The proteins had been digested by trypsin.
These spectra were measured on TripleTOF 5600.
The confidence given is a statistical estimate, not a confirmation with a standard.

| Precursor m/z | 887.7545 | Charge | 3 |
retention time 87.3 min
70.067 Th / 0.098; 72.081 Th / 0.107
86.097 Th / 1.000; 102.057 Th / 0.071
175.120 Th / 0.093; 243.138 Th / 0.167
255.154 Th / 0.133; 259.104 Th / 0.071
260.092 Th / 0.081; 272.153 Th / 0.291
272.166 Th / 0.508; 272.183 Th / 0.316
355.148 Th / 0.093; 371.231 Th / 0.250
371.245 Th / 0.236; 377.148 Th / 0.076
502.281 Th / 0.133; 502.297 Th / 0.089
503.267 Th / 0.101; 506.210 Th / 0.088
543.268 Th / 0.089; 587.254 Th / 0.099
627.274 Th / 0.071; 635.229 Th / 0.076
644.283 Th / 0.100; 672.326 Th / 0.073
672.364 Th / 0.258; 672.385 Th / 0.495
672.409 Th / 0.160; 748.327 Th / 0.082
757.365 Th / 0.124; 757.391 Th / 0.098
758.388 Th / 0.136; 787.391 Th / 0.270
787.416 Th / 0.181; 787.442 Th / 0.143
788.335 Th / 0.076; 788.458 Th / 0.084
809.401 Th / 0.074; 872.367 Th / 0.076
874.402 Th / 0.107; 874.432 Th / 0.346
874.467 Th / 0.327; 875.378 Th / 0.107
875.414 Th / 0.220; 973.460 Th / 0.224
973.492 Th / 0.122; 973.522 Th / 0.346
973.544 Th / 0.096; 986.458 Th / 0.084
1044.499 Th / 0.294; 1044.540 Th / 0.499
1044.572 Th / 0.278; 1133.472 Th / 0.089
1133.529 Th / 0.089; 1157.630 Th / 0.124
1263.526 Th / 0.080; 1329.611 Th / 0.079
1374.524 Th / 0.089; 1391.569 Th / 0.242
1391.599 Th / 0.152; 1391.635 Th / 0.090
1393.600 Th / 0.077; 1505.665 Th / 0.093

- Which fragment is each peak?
  y1 +R 175.12, y2 +P 272.17, y3 +V 371.25, y4 +M 502.28, y6 +GL 672.39, y7 +D 787.42, y8 +S 874.43, y9 +V 973.52, y10 +A 1044.54, y11 +I 1157.63, b2 +IE 243.14, b5 +SQE 587.25, b6 +G 644.28, b7 +I 757.37, b8 +D 872.37, b9 +N 986.46, b10 +F 1133.53, b12 +EE 1391.60, y2-NH3 255.15, b6-NH3 627.27, b12-NH3 1374.52, internal SDG 260.09, internal IAVS 371.23, internal DNF 377.15, P immonium 70.07, V immonium 72.08, L/I immonium 86.10, E immonium 102.06

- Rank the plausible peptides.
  {"IESQEGIDNFEEIIAVSDGLMVPR": "99%"}

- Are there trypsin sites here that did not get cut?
  Zero missed sites.

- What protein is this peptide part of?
  Pyruvate kinase (Lreu_0751, A5VJJ1, Limosilactobacillus reuteri), residues 222 to 245.